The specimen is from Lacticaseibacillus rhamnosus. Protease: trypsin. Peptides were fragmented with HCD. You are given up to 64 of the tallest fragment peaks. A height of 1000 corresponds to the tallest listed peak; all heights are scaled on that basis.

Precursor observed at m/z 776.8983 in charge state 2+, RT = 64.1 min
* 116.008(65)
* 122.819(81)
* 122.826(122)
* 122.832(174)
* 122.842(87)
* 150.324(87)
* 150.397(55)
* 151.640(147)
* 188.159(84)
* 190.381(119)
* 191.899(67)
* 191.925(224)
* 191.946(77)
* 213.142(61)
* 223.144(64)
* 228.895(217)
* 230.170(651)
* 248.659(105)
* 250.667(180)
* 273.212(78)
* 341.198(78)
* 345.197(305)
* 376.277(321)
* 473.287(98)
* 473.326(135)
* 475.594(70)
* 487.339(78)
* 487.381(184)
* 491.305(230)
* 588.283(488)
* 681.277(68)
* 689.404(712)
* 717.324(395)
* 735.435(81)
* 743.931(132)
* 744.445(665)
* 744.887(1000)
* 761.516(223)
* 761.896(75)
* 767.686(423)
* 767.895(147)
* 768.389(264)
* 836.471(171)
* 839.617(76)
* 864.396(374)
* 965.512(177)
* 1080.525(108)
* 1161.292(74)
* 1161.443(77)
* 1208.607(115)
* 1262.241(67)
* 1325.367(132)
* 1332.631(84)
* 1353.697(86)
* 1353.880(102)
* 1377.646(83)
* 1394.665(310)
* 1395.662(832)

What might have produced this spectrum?
#1 (+229.16)-DQDEFPSEK(+229.16) (prob. 99%)

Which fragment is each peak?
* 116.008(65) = ?
* 122.819(81) = ?
* 122.826(122) = ?
* 122.832(174) = ?
* 122.842(87) = ?
* 150.324(87) = ?
* 150.397(55) = ?
* 151.640(147) = ?
* 188.159(84) = ?
* 190.381(119) = ?
* 191.899(67) = ?
* 191.925(224) = ?
* 191.946(77) = ?
* 213.142(61) = ?
* 223.144(64) = ?
* 228.895(217) = ?
* 230.170(651) = tag ion
* 248.659(105) = ?
* 250.667(180) = ?
* 273.212(78) = ?
* 341.198(78) = ?
* 345.197(305) = b1
* 376.277(321) = y1
* 473.287(98) = ?
* 473.326(135) = ?
* 475.594(70) = ?
* 487.339(78) = ?
* 487.381(184) = ?
* 491.305(230) = ?
* 588.283(488) = b3
* 681.277(68) = ?
* 689.404(712) = y4
* 717.324(395) = b4
* 735.435(81) = ?
* 743.931(132) = ?
* 744.445(665) = ?
* 744.887(1000) = ?
* 761.516(223) = ?
* 761.896(75) = ?
* 767.686(423) = ?
* 767.895(147) = prec-H2O^2
* 768.389(264) = prec-NH3^2
* 836.471(171) = y5
* 839.617(76) = ?
* 864.396(374) = b5
* 965.512(177) = y6
* 1080.525(108) = ?
* 1161.292(74) = ?
* 1161.443(77) = ?
* 1208.607(115) = y8
* 1262.241(67) = ?
* 1325.367(132) = ?
* 1332.631(84) = ?
* 1353.697(86) = ?
* 1353.880(102) = ?
* 1377.646(83) = ?
* 1394.665(310) = ?
* 1395.662(832) = ?

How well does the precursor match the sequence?
The error is -0.1 ppm, given a calculated m/z of 776.8984.

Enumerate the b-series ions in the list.
b1, b3, b4 and b5.

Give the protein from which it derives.
ATP-dependent zinc metalloprotease FtsH (ftsH, A0A179XEP5), residues 636 to 644.